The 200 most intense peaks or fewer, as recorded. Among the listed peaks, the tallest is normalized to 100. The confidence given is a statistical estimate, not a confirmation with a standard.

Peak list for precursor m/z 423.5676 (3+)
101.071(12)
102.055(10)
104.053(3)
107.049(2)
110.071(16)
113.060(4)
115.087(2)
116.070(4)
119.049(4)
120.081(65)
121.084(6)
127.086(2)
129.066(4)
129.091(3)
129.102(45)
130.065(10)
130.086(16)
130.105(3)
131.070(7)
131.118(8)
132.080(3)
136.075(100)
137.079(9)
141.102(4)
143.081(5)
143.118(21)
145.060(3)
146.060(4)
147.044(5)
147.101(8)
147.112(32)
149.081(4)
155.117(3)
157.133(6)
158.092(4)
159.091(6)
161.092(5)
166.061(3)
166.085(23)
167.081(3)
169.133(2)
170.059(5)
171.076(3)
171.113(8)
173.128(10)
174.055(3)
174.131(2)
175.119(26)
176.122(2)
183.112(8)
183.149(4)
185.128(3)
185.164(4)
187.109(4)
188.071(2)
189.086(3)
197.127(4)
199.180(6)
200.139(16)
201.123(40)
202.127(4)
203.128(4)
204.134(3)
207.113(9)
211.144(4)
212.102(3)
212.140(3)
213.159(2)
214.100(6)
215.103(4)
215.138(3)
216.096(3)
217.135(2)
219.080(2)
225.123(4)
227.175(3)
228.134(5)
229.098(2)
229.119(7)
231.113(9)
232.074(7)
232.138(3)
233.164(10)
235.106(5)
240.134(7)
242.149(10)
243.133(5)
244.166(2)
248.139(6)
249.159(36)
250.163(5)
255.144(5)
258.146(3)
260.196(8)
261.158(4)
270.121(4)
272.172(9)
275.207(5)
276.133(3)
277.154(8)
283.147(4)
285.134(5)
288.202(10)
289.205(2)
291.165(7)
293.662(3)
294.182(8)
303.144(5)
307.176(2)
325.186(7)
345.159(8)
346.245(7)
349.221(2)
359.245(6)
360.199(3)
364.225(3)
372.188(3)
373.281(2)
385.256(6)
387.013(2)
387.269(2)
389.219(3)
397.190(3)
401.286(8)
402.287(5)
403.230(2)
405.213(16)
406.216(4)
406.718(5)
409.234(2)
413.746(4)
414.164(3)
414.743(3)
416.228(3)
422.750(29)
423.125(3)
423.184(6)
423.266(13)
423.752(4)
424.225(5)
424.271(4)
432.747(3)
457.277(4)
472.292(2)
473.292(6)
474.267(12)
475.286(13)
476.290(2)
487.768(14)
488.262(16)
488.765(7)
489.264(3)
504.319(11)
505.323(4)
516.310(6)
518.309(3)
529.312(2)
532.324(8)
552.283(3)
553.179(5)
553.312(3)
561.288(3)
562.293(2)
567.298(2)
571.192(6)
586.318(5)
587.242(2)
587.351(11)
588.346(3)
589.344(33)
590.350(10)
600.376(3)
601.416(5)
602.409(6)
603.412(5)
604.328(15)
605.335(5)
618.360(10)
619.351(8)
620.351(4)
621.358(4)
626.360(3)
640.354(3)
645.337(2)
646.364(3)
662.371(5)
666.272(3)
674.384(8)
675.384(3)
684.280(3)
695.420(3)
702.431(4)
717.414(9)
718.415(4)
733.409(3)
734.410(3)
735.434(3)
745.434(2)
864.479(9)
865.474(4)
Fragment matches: 147.112 [y1], 275.207 [y2], 346.245 [y3], 475.286 [y4], 604.328 [y5], 717.414 [y6], 864.479 [y7], 432.747 [y7 2+], 553.312 [y9 2+], 277.154 [b2], 405.213 [b3], 552.283 [b4], 129.102 [y1-H2O], 130.086 [y1-NH3], 457.277 [y4-H2O], 586.318 [y5-H2O], 293.662 [y5-H2O 2+], 487.768 [y8-H2O 2+], 488.262 [y8-NH3 2+], 249.159 [a2], 389.219 [int(LQF)], 101.071 [imm. Q], 102.055 [imm. E], 120.081 [imm. F], 136.075 [imm. Y], 121.084 [imm. F isotope], 130.105 [y1-H2O isotope], 137.079 [imm. Y isotope], 250.163 [a2 isotope], 406.216 [b3 isotope], 476.290 [y4 isotope], 488.765 [y8-NH3 2+ isotope], 489.264 [y8-NH3 2+ 2nd isotope], 605.335 [y5 isotope], 718.415 [y6 isotope]
Proposed peptide: YLQFLEEAKK - secure
Modified residues: none | Elemental formula: C60H93N13O17 | Mass error: -0.2 ppm | Intensity explained: 35% | Bond coverage: 9 of 9 | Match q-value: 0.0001 | Neutral mass: 1267.681 Da | Order not fixed by the main ion series: none

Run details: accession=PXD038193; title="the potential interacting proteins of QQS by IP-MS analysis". Derived from Arabidopsis thaliana. Conditions of this sample: material: anthers; time: flower stage 12-15; genotype: QQS overexpression (35S:QQS-GFP); extract: anti-GFP immunoprecipitation. The proteins had been digested by trypsin. The instrument was LTQ, and the fragmentation method was HCD.